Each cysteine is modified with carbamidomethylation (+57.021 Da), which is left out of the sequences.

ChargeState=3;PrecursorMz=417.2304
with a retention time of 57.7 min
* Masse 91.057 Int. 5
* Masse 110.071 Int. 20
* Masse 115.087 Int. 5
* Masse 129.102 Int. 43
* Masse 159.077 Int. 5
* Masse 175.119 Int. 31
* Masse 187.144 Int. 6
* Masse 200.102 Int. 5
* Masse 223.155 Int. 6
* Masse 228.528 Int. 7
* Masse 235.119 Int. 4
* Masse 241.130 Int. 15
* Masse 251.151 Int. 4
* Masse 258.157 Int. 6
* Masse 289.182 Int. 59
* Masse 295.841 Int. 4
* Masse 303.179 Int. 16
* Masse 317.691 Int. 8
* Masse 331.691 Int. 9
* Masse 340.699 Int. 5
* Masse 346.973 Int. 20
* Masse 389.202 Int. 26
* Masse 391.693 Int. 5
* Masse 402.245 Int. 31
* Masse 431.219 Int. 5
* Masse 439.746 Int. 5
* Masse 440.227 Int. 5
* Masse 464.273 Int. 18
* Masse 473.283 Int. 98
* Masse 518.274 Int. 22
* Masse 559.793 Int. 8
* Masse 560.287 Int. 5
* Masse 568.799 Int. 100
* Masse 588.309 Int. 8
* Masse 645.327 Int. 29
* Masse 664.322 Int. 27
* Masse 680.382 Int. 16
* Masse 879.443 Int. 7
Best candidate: ITRPHGN(deam)AGAVR (99%)
Modifications: deamidation on N7
Bonds covered: 8 of 11
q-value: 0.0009
Neutral mass: 1248.669 Da
Residues the ladder does not order: P4-H5, G9-V11
Marked peaks:
mz,ion
110.071,imm. H
175.119,y1
187.144,a2
200.102,int AGA
235.119,int PH
258.157,int TR
303.179,b5²⁺
331.691,b6²⁺
389.202,b7²⁺
402.245,y4
440.227,y9²⁺
473.283,y5
518.274,y10²⁺
559.793,y11-H2O²⁺
560.287,y11-NH3²⁺
568.799,y11²⁺
588.309,y6
645.327,y7
879.443,y9

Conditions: Taxon: Caenorhabditis elegans. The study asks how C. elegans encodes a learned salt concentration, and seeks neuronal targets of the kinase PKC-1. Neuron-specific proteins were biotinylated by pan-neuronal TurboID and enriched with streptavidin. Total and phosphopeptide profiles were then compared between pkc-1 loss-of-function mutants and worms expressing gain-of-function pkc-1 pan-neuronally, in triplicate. Sample conditions: material: whole animals, neuronal proteins labelled by TurboID; genotype: pkc-1(nj3) loss of function; pan-neuronal TurboID; time: young adult; extract: streptavidin-enriched proteins, total peptides. The proteins had been digested by trypsin. Fragment spectra were generated by HCD and measured on Q Exactive HF.